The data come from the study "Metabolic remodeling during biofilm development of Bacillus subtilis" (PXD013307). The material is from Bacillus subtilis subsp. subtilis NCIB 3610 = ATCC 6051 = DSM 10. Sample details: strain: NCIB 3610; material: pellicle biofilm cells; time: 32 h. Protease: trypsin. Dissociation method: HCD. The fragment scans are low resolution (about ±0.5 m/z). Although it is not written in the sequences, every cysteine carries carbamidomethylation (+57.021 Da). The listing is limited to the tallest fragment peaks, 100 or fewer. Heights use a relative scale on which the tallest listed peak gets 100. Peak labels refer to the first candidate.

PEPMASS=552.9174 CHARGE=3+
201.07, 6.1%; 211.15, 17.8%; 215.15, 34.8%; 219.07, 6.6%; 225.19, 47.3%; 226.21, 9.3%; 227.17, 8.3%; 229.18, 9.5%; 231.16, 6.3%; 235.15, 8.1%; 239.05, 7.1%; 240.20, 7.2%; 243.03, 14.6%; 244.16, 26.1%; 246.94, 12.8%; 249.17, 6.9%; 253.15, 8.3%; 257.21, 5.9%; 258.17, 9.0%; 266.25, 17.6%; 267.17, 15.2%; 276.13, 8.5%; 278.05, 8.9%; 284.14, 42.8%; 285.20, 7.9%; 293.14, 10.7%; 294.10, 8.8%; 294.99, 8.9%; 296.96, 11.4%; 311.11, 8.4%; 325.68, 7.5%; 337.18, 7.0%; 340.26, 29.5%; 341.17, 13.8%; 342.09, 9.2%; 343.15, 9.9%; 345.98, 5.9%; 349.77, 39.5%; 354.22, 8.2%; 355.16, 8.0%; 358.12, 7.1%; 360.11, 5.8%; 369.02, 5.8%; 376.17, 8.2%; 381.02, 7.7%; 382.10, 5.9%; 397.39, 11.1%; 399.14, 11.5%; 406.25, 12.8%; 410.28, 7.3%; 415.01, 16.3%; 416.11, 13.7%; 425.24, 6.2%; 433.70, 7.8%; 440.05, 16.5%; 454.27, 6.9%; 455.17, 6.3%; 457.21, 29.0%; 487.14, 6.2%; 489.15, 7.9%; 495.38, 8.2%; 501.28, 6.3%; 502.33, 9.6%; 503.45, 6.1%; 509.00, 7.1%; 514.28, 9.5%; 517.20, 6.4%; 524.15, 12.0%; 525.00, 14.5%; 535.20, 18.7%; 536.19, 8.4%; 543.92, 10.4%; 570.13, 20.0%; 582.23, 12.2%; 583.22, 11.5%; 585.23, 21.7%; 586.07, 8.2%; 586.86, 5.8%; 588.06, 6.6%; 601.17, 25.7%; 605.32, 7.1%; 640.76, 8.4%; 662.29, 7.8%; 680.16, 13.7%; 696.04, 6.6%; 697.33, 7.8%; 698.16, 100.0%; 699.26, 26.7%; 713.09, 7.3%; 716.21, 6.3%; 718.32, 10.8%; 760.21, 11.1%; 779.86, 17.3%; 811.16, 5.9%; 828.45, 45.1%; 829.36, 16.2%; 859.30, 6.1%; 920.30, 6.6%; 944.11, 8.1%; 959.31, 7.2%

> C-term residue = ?
K = lysine.

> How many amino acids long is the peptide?
14 residues long.

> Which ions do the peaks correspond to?
284.14 is y2 +HK, 399.14 is y3 +D, 514.28 is y4 +D, 601.17 is y5 +S, 698.16 is y6 +P, 349.77 is y6^2, 244.16 is b2 +DQ, 235.15 is b4^2 +KP, 582.23 is b5 +L, 828.45 is b7 +MD, 959.31 is b8 +M, 354.22 is b3-18, 415.01 is b7^2 or y7^2, 699.26 is y6+i

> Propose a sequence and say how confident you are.
DQKPLMDMPSDDHK
How sure: confident
Alternatives: none